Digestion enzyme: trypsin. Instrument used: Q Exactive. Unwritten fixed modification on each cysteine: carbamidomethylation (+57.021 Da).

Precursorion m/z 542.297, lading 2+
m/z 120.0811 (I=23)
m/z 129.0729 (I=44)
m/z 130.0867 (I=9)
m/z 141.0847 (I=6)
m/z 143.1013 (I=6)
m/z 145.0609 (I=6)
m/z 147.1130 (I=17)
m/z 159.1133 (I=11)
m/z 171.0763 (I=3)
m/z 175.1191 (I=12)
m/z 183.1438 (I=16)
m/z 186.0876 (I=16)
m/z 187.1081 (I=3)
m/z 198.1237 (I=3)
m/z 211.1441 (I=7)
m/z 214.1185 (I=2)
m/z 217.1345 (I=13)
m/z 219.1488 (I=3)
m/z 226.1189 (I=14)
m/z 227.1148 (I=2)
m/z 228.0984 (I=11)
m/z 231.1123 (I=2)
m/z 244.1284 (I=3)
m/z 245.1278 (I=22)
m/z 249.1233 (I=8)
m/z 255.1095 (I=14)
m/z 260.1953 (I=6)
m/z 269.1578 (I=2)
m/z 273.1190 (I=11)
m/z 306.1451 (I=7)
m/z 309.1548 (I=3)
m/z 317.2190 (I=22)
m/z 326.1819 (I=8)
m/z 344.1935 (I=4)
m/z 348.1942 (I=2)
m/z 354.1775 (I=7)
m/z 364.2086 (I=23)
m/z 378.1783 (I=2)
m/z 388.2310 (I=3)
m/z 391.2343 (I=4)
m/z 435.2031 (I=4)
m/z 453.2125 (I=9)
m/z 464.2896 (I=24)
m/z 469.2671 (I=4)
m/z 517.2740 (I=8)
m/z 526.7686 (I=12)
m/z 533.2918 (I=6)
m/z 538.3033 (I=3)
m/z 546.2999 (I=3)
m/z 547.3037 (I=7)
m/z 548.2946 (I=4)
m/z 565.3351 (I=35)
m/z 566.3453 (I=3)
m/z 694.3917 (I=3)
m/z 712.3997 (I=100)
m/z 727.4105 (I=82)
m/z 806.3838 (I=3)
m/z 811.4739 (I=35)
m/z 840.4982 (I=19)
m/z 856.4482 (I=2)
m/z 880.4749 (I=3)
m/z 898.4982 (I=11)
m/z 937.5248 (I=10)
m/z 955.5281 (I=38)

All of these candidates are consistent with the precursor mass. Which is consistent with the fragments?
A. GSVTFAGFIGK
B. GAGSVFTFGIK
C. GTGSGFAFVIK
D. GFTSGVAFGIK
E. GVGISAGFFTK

Select B (GAGSVFTFGIK).

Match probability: 99%
Peak identities: imm(F) = 120.0811; y1-NH3 = 130.0867; internal GS = 145.0609; y1 = 147.1130; internal SV-CO = 159.1133; b3 = 186.0876; internal SV = 187.1081; internal GSV-H2O = 226.1189; internal FT-H2O = 231.1123; internal GSV = 244.1284; internal FT = 249.1233; b4-H2O = 255.1095; y2 = 260.1953; b4 = 273.1190; internal TFG = 306.1451; y3 = 317.2190; y6-NH3++ = 348.1942; b5-H2O = 354.1775; internal FTFG = 453.2125; y4 = 464.2896; y9-H2O++ = 469.2671; p-H2O++ = 533.2918; y5 = 565.3351; y6-H2O = 694.3917; y6 = 712.3997; b9-H2O = 806.3838; y7 = 811.4739; y8 = 898.4982; y9-H2O = 937.5248; y9 = 955.5281
Likely co-fragmented peptide: FPLPIEVNR (2+, m/z 542.81): y1 = 175.1191; b2 = 245.1278; y3 = 388.2310; y4 = 517.2740; y6 = 727.4105; y7 = 840.4982